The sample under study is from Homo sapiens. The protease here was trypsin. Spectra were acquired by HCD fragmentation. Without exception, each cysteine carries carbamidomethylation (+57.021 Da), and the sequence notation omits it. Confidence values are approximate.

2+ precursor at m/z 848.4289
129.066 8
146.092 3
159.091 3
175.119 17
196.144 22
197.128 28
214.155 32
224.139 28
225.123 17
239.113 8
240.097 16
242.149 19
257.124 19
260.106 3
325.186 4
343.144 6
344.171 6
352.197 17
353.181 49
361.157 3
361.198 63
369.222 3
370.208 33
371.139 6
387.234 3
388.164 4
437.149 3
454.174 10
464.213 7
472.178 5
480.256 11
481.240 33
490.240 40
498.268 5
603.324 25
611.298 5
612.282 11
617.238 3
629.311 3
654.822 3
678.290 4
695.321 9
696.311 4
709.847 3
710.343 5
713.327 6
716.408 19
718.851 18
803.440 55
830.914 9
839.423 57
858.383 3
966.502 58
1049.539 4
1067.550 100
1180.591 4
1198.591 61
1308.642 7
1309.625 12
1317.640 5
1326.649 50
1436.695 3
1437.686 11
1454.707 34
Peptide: QLQQMTYSLIEWR
Est. probability: 99%
Elemental formula: C76H118N20O22S
Theoretical neutral mass: 1694.8450 Da
Measured neutral mass: 1694.843 Da
Fragment matches:
129.066 8 none
146.092 3 none
159.091 3 immonium W
175.119 17 y1
196.144 22 none
197.128 28 none
214.155 32 a2
224.139 28 b2-18
225.123 17 b2-17
239.113 8 none
240.097 16 none
242.149 19 b2
257.124 19 internal QQ
260.106 3 internal QM
325.186 4 none
343.144 6 none
344.171 6 y2-17
352.197 17 b3-18
353.181 49 b3-17
361.157 3 none
361.198 63 y2
369.222 3 none
370.208 33 b3
371.139 6 none
387.234 3 none
388.164 4 internal QQM
437.149 3 none
454.174 10 none
464.213 7 none
472.178 5 none
480.256 11 b4-18
481.240 33 b4-17
490.240 40 y3
498.268 5 b4
603.324 25 y4
611.298 5 b5-18
612.282 11 b5-17
617.238 3 none
629.311 3 b5
654.822 3 y10-18^2
678.290 4 none
695.321 9 none
696.311 4 none
709.847 3 none
710.343 5 none
713.327 6 b6-17
716.408 19 y5
718.851 18 y11-18^2
803.440 55 y6
830.914 9 none
839.423 57 precursor-18^2
858.383 3 none
966.502 58 y7
1049.539 4 y8-18
1067.550 100 y8
1180.591 4 y9-18
1198.591 61 y9
1308.642 7 y10-18
1309.625 12 y10-17
1317.640 5 b11-18
1326.649 50 y10
1436.695 3 y11-18
1437.686 11 y11-17
1454.707 34 y11